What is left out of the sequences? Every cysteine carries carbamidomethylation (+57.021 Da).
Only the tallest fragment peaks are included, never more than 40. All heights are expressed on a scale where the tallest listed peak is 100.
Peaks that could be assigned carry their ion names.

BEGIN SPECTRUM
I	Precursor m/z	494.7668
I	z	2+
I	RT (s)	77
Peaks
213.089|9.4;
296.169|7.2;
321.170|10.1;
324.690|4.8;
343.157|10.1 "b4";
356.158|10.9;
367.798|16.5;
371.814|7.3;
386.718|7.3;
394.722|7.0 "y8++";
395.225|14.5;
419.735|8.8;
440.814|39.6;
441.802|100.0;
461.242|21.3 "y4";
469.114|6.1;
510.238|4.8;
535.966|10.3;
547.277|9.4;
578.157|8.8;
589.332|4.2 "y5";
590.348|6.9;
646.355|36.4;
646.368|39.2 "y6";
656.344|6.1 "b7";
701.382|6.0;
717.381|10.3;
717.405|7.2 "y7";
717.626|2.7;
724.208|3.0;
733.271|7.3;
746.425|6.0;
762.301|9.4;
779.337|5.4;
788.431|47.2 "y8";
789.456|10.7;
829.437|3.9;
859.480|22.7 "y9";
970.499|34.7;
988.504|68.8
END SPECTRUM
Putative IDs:
1) EAAAGKQTGR: high
Chemical formula: C39H69N15O15
Calculated monoisotopic mass: 987.5098 Da
Precursor mass error: +9.4 ppm
Share of listed intensity explained: 25%
Neutral mass: 987.519 Da
Residues whose order the peaks leave open: T8-R10

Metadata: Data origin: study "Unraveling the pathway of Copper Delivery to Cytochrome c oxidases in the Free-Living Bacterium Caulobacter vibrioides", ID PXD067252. Organism of origin: Caulobacter vibrioides NA1000. Recorded for this sample: strain: NA1000; material: whole cells. The proteins underwent trypsin digestion. The data come from timsTOF Pro.